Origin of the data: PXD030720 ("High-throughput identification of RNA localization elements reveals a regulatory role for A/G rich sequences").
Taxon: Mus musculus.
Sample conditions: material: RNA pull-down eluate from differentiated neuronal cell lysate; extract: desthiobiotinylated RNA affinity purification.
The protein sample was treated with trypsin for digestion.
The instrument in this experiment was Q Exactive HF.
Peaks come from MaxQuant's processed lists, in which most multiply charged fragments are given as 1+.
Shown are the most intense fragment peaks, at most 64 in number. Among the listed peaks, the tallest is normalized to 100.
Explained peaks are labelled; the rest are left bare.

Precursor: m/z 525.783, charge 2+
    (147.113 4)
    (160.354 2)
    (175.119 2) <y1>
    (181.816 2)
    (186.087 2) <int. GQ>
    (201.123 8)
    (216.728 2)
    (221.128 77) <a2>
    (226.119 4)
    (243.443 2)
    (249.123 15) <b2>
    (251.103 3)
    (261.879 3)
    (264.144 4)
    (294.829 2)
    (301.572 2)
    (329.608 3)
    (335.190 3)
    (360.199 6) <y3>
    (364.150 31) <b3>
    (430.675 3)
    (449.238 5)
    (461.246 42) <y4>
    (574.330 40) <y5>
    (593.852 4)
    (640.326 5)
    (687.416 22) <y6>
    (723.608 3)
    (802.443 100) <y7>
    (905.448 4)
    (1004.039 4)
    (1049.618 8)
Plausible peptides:
1. TFDLLTGQR (prob. 99%)
PTMs: none | Formula: C46H75N13O15 | Monoisotopic mass: 1049.5506 Da | Share of listed intensity explained: 81% | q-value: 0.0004 | Cleavage: one end was not made by the enzyme | Order not shown by the fragments: T1-F2, G7-Q8